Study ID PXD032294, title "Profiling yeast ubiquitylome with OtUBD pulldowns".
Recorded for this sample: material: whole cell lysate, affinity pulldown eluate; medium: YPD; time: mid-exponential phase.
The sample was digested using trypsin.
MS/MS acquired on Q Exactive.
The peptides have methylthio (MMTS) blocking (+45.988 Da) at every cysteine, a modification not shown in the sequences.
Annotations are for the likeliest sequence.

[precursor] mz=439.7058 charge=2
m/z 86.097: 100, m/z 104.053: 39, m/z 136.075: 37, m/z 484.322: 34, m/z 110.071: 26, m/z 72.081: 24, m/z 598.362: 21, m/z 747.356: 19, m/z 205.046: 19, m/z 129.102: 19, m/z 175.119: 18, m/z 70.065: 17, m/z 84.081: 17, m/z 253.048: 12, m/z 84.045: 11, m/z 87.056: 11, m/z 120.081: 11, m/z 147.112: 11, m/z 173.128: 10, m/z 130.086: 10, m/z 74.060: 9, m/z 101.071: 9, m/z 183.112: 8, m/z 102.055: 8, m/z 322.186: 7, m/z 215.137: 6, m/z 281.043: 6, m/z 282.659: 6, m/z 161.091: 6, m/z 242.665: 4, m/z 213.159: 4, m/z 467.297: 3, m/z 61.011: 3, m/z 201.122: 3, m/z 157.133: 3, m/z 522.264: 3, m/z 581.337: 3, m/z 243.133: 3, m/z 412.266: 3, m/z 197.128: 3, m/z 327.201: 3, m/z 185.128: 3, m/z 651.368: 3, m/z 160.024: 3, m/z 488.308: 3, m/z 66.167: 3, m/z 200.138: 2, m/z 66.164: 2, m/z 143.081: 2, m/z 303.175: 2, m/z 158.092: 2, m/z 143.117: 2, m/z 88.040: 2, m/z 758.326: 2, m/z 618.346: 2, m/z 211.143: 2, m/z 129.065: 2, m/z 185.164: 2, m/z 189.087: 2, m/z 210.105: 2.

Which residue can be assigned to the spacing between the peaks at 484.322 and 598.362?
The interval measures 114.040 and matches asparagine (N), residue mass 114.043.

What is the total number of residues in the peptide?
7 amino acid residues.

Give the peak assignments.
mz,ion
86.097,Imm-L/I
104.053,Imm-M
484.322,y4+
72.081,Imm-V
598.362,y5+
747.356,y6+
175.119,y1+
70.065,Imm-P
253.048,a2+
87.056,Imm-N
281.043,b2+
242.665,y4++
213.159,internal-LV
467.297,y4-NH3+
581.337,y5-NH3+
158.092,y1-NH3+
211.143,internal-PL
185.164,internal-LV-CO

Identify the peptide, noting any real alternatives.
MCNPLVR - 95%

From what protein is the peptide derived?
Membrane protein TMS1 (TMS1, Q12116), residues 283 to 289.

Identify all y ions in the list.
y1, y4, y5 and y6.

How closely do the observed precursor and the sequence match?
Theoretical m/z = 439.7059, thus error = -0.2 ppm.